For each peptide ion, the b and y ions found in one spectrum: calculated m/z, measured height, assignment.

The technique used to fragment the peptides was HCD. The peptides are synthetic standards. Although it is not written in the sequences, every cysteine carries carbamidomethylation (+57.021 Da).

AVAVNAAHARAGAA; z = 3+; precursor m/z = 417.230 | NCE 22
161.092/5 = y2+
171.113/189 = b2+
242.150/17 = b3+
327.178/11 = y7++
362.696/7 = y8++
398.215/14 = y9++
445.252/18 = y5+
455.236/105 = y10++
504.770/134 = y11++
516.289/29 = y6+
540.289/999 = y12++
580.818/4 = b13++
589.823/36 = y13++
653.348/43 = y7+
724.385/32 = y8+
795.422/16 = y9+
909.465/18 = y10+

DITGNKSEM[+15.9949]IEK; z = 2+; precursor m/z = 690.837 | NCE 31
147.113/355 = y1+
229.118/486 = b2+
276.155/326 = y2+
330.166/172 = b3+
387.187/19 = b4+
389.239/103 = y3+
496.721/67 = b9++
497.747/74 = y8++
501.230/33 = b5+
526.258/167 = y9++
536.275/197 = y4+
576.782/999 = y10++
629.325/36 = b6+
633.324/202 = y11++
665.317/83 = y5+
716.357/26 = b7+
752.349/357 = y6+
845.400/126 = b8+
880.444/186 = y7+
992.435/180 = b9+
994.487/111 = y8+
1051.509/379 = y9+
1105.519/69 = b10+
1152.557/364 = y10+
1234.562/105 = b11+

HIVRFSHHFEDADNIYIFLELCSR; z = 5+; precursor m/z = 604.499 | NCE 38
175.119/215 = y1+
251.150/133 = b2+
262.151/68 = y2+
350.219/45 = b3+
387.874/30 = b9+++
422.182/189 = y3+
469.230/140 = b11+++
507.773/128 = b8++
531.252/234 = b13+++
535.266/339 = y4+
569.266/226 = b14+++
581.307/131 = b9++
606.961/73 = b15+++
645.828/119 = b10++
664.308/479 = y5+
703.342/225 = b11++
738.860/79 = b12++
777.392/350 = y6+
796.374/393 = b13++
853.395/999 = b14++
877.479/191 = b7+
909.937/168 = b15++
924.461/401 = y7+
991.469/62 = b16++
1014.538/79 = b8+
1037.545/111 = y8+

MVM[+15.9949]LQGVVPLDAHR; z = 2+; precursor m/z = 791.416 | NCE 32
175.119/164 = y1+
231.116/142 = b2+
312.178/54 = y2+
378.152/810 = b3+
383.215/369 = y3+
491.236/119 = b4+
498.242/69 = y4+
708.379/998 = y6+
775.384/48 = b7+
807.447/523 = y7+
906.516/98 = y8+
963.537/999 = y9+
1091.596/449 = y10+
1204.680/389 = y11+

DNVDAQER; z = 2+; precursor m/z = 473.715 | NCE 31
175.119/253 = y1+
230.077/772 = b2+
432.220/222 = y3+
503.257/692 = y4+
618.284/999 = y5+
717.353/483 = y6+

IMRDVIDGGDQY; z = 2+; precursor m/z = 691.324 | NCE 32
182.081/196 = y1+
245.132/27 = b2+
310.140/84 = y2+
401.233/61 = b3+
450.734/14 = b8++
516.260/183 = b4+
536.758/41 = b10++
539.210/18 = y5+
615.328/382 = b5+
654.237/74 = y6+
728.412/999 = b6+
767.321/46 = y7+
843.439/373 = b7+
900.461/207 = b8+
957.482/172 = b9+
1072.509/481 = b10+
1137.517/41 = y10+
1200.568/94 = b11+
1268.558/16 = y11+

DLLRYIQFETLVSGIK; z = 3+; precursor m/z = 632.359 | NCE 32
147.113/146 = y1+
229.118/251 = b2+
249.655/16 = b4++
260.197/41 = y2+
317.218/133 = y3+
331.187/43 = b5++
342.202/24 = b3+
359.229/19 = y7++
387.729/58 = b6++
404.250/501 = y4+
451.758/153 = b7++
497.284/16 = y9++
498.303/212 = b4+
503.319/547 = y5+
525.293/61 = b8++
561.314/75 = y10++
589.814/25 = b9++
616.403/354 = y6+
640.338/46 = b10++
661.367/393 = b5+
717.451/999 = y7+
774.451/695 = b6+
777.438/104 = y13++
833.980/379 = y14++
846.493/484 = y8+
890.522/11 = y15++
902.509/856 = b7+
993.562/570 = y9+
1049.578/195 = b8+
1121.620/76 = y10+
1178.620/84 = b9+
1279.668/46 = b10+
1392.752/9 = b11+

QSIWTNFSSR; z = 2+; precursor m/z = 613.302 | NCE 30
175.119/134 = y1+
216.098/197 = b2+
262.151/61 = y2+
329.182/156 = b3+
349.183/140 = y3+
449.214/66 = y7++
496.251/172 = y4+
610.294/437 = y5+
711.342/743 = y6+
897.421/999 = y7+
1010.505/321 = y8+
1097.537/147 = y9+

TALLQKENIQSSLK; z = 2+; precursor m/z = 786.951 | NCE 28
147.113/184 = y1+
173.092/347 = b2+
260.197/123 = y2+
286.176/999 = b3+
347.229/141 = y3+
399.260/276 = b4+
434.261/274 = y4+
523.796/75 = y9++
527.319/152 = b5+
562.320/252 = y5+
570.325/76 = b10++
587.825/134 = y10++
613.841/34 = b11++
644.367/566 = y11++
655.414/46 = b6+
675.404/102 = y6+
700.909/739 = y12++
736.428/138 = y13++
784.456/134 = b7+
789.446/250 = y7+
898.499/85 = b8+
918.489/671 = y8+
1011.583/136 = b9+
1046.584/741 = y9+
1139.642/91 = b10+
1174.643/633 = y10+
1226.674/49 = b11+
1287.727/276 = y11+
1313.706/51 = b12+
1400.811/60 = y12+
1426.790/70 = b13+

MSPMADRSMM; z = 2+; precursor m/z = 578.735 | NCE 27
150.058/29 = y1+
219.080/70 = b2+
281.099/6 = y2+
316.133/7 = b3+
395.173/30 = b7++
421.172/3 = y7++
438.689/4 = b8++
447.173/4 = b4+
469.698/999 = y8++
504.209/9 = b9++
513.214/59 = y9++
518.210/3 = b5+
524.232/12 = y4+
639.259/43 = y5+
710.296/198 = y6+
789.338/26 = b7+
841.336/119 = y7+
876.370/17 = b8+
938.389/235 = y8+
1007.411/18 = b9+
1025.421/49 = y9+

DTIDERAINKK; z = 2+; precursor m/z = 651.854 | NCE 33
147.113/942 = y1+
217.082/738 = b2+
275.208/426 = y2+
330.166/51 = b3+
389.251/324 = y3+
429.761/541 = y7++
445.193/97 = b4+
487.275/122 = y8++
502.335/61 = y4+
543.817/257 = y9++
578.801/46 = b10++
594.341/459 = y10++
729.473/157 = y6+
801.374/401 = b7+
858.516/466 = y7+
914.458/702 = b8+
973.543/790 = y8+
1028.501/999 = b9+
1086.627/290 = y9+
1156.596/900 = b10+

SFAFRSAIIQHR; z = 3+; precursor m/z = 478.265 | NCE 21
175.119/31 = y1+
235.108/164 = b2+
277.164/67 = y4++
306.145/21 = b3+
312.178/38 = y2+
440.236/106 = y3+
440.737/35 = b8++
553.320/108 = y4+
564.325/104 = y9++
599.844/999 = y10++
666.405/32 = y5+
673.378/41 = y11++
767.383/78 = b7+
880.468/79 = b8+

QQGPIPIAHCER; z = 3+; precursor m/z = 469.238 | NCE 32
175.119/81 = y1+
257.124/30 = b2+
301.129/138 = y4++
304.162/21 = y2+
336.648/145 = y5++
393.190/110 = y6++
441.716/999 = y7++
464.192/153 = y3+
498.258/45 = y8++
524.283/52 = b5+
546.785/8 = y9++
575.295/43 = y10++
601.251/297 = y4+
672.288/655 = y5+
785.372/164 = y6+
882.425/548 = y7+
995.509/28 = y8+

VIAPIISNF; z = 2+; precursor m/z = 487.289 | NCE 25
166.086/999 = y1+
213.160/621 = b2+
280.129/270 = y2+
284.197/301 = b3+
367.161/242 = y3+
480.245/162 = y4+
494.334/899 = b5+
607.418/450 = b6+
690.382/357 = y6+
761.419/350 = y7+